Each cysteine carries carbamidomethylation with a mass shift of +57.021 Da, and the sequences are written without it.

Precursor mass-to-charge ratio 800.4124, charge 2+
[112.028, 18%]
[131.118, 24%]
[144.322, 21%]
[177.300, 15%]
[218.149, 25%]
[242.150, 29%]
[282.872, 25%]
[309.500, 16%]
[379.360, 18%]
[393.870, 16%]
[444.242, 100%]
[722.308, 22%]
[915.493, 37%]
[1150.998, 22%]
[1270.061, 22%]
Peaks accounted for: 218.149 = y2 +AK, 444.242 = y4 +PE, 915.493 = y8, 242.150 = b2 +LQ
Match: LQTNNNPFNIPEAK, probable, 90%
Mods: none
Theoretical neutral mass: 1598.8053 Da
Protein: V-rel avian reticuloendotheliosis viral oncogene homolog A (rela, A0A671TMQ7)
Taxon: Sparus aurata
Measured neutral mass: 1598.810 Da
Order not shown by the fragments: L1-Q2, T3-N6, P7-I10, P11-E12, A13-K14

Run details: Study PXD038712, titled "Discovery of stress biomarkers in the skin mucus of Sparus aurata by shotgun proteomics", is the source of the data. Source species: Sparus aurata. Conditions of this sample: material: skin mucus; treatment: hypoxia. The protease here was trypsin. Which instrument? Q Exactive.